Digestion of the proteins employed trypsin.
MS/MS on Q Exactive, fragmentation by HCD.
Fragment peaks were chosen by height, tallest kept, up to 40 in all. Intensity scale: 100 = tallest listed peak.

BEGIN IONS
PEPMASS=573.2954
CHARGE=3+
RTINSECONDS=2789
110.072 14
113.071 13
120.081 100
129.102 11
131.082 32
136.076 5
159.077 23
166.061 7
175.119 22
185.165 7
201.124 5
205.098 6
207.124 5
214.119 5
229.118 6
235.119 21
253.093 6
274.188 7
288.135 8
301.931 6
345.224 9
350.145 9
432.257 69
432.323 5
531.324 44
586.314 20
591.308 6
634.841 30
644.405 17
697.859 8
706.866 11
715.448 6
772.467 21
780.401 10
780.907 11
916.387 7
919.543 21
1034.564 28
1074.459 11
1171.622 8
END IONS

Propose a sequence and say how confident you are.
GTFGSPHDFGALVSAVR
Match probability: 99%
Close rivals: nothing close

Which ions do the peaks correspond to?
175.119 (y1); 274.188 (y2); 345.224 (y3); 432.257 (y4); 531.324 (y5); 644.405 (y6); 715.448 (y7); 772.467 (y8); 919.543 (y9); 1034.564 (y10); 1171.622 (y11); 586.314 (y11²⁺); 634.841 (y12²⁺); 706.866 (y14²⁺); 780.401 (y15²⁺); 159.077 (b2); 1074.459 (b11); 697.859 (y14-H2O²⁺); 288.135 (b3-H2O); 131.082 (a2); 205.098 (internal FG); 207.124 (internal PH-CO); 235.119 (internal PH); 253.093 (internal HD); 350.145 (internal PHD); 110.072 (imm H); 120.081 (imm F); 780.907 (y15²⁺ iso1)

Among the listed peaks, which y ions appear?
y1, y2, y3, y4, y5, y6, y7, y8, y9, y10, y11, y12, y14 and y15.

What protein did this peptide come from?
Alpha-1,4 glucan phosphorylase (VDGE_08981, A0A444S5B1), residues 846 to 862; number of other genes with the same peptide: 1.

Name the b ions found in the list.
b2 and b11.